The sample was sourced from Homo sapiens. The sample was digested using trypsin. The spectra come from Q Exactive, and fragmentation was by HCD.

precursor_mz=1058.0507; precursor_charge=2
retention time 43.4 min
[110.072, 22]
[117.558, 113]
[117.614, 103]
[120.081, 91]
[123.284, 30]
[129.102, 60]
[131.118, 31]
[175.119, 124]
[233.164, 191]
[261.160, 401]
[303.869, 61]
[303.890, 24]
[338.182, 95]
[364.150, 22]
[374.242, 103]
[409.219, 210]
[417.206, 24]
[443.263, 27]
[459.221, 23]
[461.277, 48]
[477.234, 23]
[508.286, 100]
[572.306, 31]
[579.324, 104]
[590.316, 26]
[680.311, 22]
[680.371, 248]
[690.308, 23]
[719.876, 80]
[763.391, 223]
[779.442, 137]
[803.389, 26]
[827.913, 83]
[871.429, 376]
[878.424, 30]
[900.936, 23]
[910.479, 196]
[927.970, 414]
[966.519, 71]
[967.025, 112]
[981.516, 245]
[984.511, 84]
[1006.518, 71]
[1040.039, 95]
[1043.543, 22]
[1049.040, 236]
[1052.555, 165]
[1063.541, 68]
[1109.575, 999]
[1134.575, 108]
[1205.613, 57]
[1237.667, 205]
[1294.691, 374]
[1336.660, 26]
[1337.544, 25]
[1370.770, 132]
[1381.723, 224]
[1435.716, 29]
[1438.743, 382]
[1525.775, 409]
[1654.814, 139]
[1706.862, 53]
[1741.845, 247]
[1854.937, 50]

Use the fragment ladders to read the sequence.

The neutral mass calculated from the precursor m/z 1058.0507 and charge 2+ is 2114.087 Da.

For the y series, read from the C-terminus and start from water plus a proton (19.018):
y1 175.119: +156.101 = R
y2 338.182: +163.063 = Y
y3 409.219: +71.037 = A
y4 508.286: +99.067 = V
y5 579.324: +71.038 = A
y6 680.371: +101.047 = T
y7 779.442: +99.071 = V
y8 910.479: +131.037 = M
y9 981.516: +71.037 = A
y10 1052.555: +71.039 = A
y11 1109.575: +57.020 = G
y12 1237.667: +128.092 = K
y13 1294.691: +57.024 = G
y14 1381.723: +87.032 = S
y15 1438.743: +57.020 = G
y16 1525.775: +87.032 = S
y17 1654.814: +129.039 = E
y18 1741.845: +87.031 = S
y19 1854.937: +113.092 = L/I
Subtract the last y ion from the whole peptide (MH+): 260.16 = tentatively F + L/I, order unknown

b series (read from the N-terminus; start 1.007, a proton):
b2 261.160: +260.153 = tentatively F + L/I, order unknown
b3 374.242: +113.082 = L/I
b4 461.277: +87.035 = S
b5 590.316: +129.039 = E
b ion 878.424: +288.108 = tentatively C(+57.02) + K, or C(+57.02) + Q, order unknown
b ion 1006.518: +128.094 = K
b ion 1063.541: +57.023 = G
b ion 1134.575: +71.034 = A
b ion 1205.613: +71.038 = A
b ion 1336.660: +131.047 = M
b ion 1435.716: +99.056 = V
b ion 1706.862: +271.146 = tentatively D + R, order unknown
From the last b ion up to MH+ less water: 390.22 = an open gap

Together the steps give (260.153 Da)LSESGSGKGAAMVTAVAYR, with each open stretch written as its mass. L = Leu or Ile.

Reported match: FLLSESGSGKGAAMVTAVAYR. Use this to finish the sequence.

FL weighs 260.152, for the gap of 260.153.
The peptide's calculated mass is 2114.083 Da.

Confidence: 99%
Peak identities:
175.119,y1
338.182,y2
409.219,y3
508.286,y4
579.324,y5
680.371,y6
779.442,y7
910.479,y8
981.516,y9
1052.555,y10
1109.575,y11
1237.667,y12
1294.691,y13
1381.723,y14
1438.743,y15
719.876,y15++
1525.775,y16
763.391,y16++
1654.814,y17
827.913,y17++
1741.845,y18
871.429,y18++
1854.937,y19
927.970,y19++
984.511,y20++
261.160,b2
374.242,b3
461.277,b4
590.316,b5
878.424,b9
1006.518,b10
1063.541,b11
1134.575,b12
1205.613,b13
1336.660,b14
1435.716,b15
1706.862,b18
443.263,b4-H2O
572.306,b5-H2O
803.389,b8-H2O
233.164,a2
1049.040,prec-H2O++
120.081,Imm-F